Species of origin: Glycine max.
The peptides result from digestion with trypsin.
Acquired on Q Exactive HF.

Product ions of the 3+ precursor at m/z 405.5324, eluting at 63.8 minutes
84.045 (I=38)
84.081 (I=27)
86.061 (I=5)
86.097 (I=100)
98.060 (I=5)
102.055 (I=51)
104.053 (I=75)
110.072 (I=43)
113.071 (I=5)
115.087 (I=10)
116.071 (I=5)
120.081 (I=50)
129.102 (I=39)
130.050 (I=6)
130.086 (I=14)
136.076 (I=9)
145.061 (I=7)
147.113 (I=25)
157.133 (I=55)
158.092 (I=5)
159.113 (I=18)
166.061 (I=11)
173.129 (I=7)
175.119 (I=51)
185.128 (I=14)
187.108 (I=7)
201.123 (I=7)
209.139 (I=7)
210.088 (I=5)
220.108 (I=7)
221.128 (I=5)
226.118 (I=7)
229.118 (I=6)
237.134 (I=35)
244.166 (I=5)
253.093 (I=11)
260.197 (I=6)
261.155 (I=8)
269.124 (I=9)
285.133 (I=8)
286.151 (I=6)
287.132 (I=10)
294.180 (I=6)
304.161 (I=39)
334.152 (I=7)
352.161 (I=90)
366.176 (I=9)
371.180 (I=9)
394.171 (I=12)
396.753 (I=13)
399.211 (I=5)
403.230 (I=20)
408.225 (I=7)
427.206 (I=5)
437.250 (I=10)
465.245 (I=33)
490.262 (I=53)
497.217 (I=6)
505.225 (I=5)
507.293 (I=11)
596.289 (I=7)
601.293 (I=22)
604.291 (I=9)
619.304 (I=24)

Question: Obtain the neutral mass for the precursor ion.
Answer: A neutral mass of 1213.575 Da follows from (m/z − 1.00728) × 3.

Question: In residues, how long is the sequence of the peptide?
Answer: Residue count: 10.

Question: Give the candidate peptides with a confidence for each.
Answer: VHDIMESVER
Probability: 99%

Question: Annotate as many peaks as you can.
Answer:
175.119  y1
304.161  y2
403.230  y3
490.262  y4
619.304  y5
237.134  b2
352.161  b3
465.245  b4
596.289  b5
158.092  y1-NH3
286.151  y2-H2O
287.132  y2-NH3
601.293  y5-H2O
334.152  b3-H2O
209.139  a2
437.250  a4
159.113  internal SV-CO
187.108  internal SV
201.123  internal DI-CO
229.118  internal DI
253.093  internal HD
366.176  internal HDI
497.217  internal HDIM
84.045  immonium E-H2O
86.097  immonium L/I
102.055  immonium E
104.053  immonium M
110.072  immonium H

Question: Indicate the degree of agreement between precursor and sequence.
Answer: The calculated value is m/z 405.5327, and the resulting error is -0.6 ppm.

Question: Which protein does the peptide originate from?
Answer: diaminopimelate decarboxylase (GLYMA_19G182000, I1NA94), residues 86 to 95; the same sequence is also encoded elsewhere (other genes: 2).

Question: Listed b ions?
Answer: b2, b3, b4 and b5.

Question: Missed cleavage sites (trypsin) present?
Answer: Zero missed sites.